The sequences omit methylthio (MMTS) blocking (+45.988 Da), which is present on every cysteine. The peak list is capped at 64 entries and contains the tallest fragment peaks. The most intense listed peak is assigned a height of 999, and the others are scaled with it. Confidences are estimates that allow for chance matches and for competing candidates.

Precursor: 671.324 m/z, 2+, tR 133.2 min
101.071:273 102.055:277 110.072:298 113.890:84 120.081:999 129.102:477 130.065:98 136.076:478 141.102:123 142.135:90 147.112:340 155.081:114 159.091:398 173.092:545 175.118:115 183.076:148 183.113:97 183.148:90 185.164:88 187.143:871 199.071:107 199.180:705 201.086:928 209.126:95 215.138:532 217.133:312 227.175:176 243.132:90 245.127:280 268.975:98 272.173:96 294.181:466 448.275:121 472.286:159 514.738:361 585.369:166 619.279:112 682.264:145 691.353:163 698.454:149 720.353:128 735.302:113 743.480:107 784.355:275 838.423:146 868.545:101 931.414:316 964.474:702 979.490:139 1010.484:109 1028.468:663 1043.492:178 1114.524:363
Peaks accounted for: a1 102.055; imm(F) 120.081; y1-18 129.102; y1 147.112; a2 173.092; b2-18 183.076; b2 201.086; y2 294.181; y8^2 514.738; y6-64 720.353; int. PFIM[Oxidation]DD 735.302; y6 784.355; y7 931.414; y8-64 964.474; y8 1028.468
Proposed peptide: EALPFIM[Oxidation]DDFK (near certain, 99%)
Mods: oxidation on M7 | Formula: C62H92N12O19S | Explained intensity: 46% | Bond coverage: 6 of 10 | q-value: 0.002 | Neutral mass: 1340.633 Da

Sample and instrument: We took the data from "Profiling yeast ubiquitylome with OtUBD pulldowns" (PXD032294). Sample source (organism): Saccharomyces cerevisiae. Conditions of this sample: material: whole cell lysate, affinity pulldown eluate; medium: YPD; time: mid-exponential phase. The proteins were cleaved with trypsin. MS instrument: Q Exactive.